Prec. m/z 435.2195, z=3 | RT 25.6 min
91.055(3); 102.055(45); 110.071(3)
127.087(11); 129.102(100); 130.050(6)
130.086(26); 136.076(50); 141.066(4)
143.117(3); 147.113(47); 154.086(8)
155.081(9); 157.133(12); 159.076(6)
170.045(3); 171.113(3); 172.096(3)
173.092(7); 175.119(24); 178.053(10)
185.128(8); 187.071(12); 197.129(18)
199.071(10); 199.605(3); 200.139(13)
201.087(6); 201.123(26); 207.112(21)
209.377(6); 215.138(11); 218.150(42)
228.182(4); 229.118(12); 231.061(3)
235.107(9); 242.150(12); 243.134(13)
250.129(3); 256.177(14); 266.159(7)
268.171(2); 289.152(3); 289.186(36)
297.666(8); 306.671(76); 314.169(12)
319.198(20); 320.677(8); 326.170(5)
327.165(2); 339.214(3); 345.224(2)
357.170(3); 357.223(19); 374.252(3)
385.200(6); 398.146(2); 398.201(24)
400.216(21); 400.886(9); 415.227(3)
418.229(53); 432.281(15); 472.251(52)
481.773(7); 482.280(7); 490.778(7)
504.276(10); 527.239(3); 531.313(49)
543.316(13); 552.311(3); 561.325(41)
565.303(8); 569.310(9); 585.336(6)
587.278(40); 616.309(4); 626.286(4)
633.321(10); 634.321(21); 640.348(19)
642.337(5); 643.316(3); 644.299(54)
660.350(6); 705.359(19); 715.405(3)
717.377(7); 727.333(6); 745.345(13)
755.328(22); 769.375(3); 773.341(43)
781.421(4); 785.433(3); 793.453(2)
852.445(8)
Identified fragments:
- y1+, 147.113
- y2+, 218.150
- y3+, 289.186
- y4+, 418.229
- y5+, 531.313
- y5++, 266.159
- y6+, 660.350
- y7+, 717.377
- b2+, 256.177
- b3+, 357.223
- b4+, 472.251
- b5+, 587.278
- b6+, 644.299
- b7+, 773.341
- y1-H2O+, 129.102
- y1-NH3+, 130.086
- y2-H2O+, 200.139
- y2-NH3+, 201.123
- y4-H2O+, 400.216
- b3-H2O+, 339.214
- b6-H2O+, 626.286
- b7-H2O+, 755.328
- a2+, 228.182
- a7+, 745.345
- internal-IEA, 314.169
- E immonium, 102.055
Assignment: RVTDDGEIEAAK, probability 99%
Modifications: none
Precursor error: -3.7 ppm
Matched intensity: 51%
Bonds covered: 10 of 11
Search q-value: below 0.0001
Source protein: Pup--protein ligase (pafA, A0A9R0NZE2)
Organism: Amycolatopsis mediterranei
Neutral mass: 1302.637 Da
Order not shown by the fragments: R1-V2
Probably co-isolated: DLASHGIR, charge 2, m/z 434.73; its peaks: y1+ 175.119, b2+ 229.118, y3+ 345.224, y4+ 482.280, y5+ 569.310, y6+ 640.348

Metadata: The origin of the sample is Amycolatopsis mediterranei S699. Sample details: material: cells. The peptides result from digestion with trypsin. Data acquired on Q Exactive.